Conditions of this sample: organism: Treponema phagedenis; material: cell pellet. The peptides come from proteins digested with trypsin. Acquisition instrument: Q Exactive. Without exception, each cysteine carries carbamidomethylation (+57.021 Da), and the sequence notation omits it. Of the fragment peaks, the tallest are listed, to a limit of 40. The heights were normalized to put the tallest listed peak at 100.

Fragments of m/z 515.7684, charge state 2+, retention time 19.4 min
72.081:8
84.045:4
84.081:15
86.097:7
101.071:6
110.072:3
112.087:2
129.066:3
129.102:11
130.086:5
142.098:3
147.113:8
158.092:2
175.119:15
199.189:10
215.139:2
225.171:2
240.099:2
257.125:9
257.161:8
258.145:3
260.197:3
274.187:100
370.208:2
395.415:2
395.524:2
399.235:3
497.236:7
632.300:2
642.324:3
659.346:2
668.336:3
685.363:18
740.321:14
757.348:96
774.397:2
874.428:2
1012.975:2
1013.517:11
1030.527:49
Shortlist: {"RLEDGADVR": "high"}
Elemental formula: C41H71N15O16 | Calculated mass: 1029.5203 Da | Precursor mass error: +1.9 ppm | Matched intensity: 73% | Bonds covered: 5 of 8 | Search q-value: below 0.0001
Fragment matches: 175.119: y1+, 274.187: y2+, 632.300: y6+, 874.428: y8+, 399.235: b3+, 642.324: b6+, 757.348: b7+, 158.092: y1-NH3+, 257.161: y2-NH3+, 497.236: b4-NH3+, 740.321: b7-NH3+, 1030.527: prec+, 101.071: GA-CO internal, 129.066: GA internal, 72.081: V immonium, 84.045: E-H2O immonium, 86.097: L/I immonium, 112.087: R-NH3 immonium